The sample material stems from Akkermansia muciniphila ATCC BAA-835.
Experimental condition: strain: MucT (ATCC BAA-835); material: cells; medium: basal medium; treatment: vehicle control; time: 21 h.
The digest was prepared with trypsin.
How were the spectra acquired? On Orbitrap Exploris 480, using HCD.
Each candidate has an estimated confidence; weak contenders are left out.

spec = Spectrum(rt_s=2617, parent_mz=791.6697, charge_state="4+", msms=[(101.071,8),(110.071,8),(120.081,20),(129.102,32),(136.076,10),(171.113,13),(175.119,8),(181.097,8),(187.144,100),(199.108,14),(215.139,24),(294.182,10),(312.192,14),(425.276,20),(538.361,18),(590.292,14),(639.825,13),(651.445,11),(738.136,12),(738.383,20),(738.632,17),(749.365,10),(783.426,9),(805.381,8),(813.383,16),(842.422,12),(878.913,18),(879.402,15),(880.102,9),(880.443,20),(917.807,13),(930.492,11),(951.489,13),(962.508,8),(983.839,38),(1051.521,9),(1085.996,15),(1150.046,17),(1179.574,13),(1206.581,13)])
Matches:
- TIPTLLIIKDGEIMDTMVGASSKDAIM[Oxidation]QR [almost certain]
Modified residues: oxidation on M27; Elemental formula: C135H235N35O45S3; Theoretical neutral mass: 3162.6338 Da; Precursor error: +5.0 ppm; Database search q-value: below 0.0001; Protein's organism: Akkermansia muciniphila; Stretches of unproven order: T1-I2, D10-I13, D15-M17, G19-A20, S21-K23, D24-Q28
Marked peaks:
- 101.071: Imm-Q
- 171.113: internal PT-28
- 175.119: y1
- 181.097: internal PT-18
- 187.144: a2
- 199.108: internal PT
- 215.139: b2
- 294.182: b3-18
- 312.192: b3
- 425.276: internal IPTL
- 538.361: internal PTLLI
- 590.292: y11^2+
- 639.825: y12^2+
- 651.445: internal PTLLII
- 738.136: y27^4+
- 738.383: y27^4+ isotope
- 738.632: y27^4+ 2nd isotope
- 749.365: y6
- 813.383: y15^2+
- 842.422: y23^3+
- 878.913: y16^2+
- 880.102: y24^3+
- 880.443: y24^3+ isotope
- 917.807: y25^3+
- 951.489: y26^3+
- 983.839: y27^3+
- 1051.521: y9
- 1085.996: y20^2+
- 1150.046: y21^2+
- 1179.574: y11
- 1206.581: y22^2+